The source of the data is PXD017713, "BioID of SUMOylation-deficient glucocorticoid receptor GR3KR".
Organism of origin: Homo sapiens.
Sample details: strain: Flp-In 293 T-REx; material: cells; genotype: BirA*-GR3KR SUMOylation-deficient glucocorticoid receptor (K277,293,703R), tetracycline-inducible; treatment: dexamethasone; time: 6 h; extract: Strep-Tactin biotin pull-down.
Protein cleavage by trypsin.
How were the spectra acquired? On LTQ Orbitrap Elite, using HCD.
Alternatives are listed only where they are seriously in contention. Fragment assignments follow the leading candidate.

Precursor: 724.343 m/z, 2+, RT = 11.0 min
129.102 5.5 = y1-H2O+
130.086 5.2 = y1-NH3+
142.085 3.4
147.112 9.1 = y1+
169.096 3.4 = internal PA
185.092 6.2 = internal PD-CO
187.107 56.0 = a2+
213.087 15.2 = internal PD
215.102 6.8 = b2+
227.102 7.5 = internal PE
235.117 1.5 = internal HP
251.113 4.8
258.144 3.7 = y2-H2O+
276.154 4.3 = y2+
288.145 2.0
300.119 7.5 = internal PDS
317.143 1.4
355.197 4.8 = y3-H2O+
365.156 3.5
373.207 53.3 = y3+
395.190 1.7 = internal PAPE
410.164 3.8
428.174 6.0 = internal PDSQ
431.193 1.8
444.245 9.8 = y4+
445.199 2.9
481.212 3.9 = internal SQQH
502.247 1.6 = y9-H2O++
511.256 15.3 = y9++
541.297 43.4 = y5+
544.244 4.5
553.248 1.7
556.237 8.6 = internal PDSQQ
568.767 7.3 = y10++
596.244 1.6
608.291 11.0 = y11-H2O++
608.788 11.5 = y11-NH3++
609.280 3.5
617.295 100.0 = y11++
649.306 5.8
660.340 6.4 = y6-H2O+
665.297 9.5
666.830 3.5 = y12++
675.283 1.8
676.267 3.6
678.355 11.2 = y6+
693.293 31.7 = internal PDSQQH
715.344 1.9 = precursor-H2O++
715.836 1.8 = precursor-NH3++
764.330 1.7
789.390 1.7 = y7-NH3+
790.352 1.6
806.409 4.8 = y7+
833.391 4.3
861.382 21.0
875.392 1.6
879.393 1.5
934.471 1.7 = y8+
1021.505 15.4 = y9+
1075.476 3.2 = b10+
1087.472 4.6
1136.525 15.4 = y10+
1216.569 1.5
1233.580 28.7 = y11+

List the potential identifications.
DVPDSQQHPAPEK
Certainty: 99%

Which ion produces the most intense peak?
It is y11++ at m/z 617.295: the last 11 residues (PDSQQHPAPEK), charge 2+.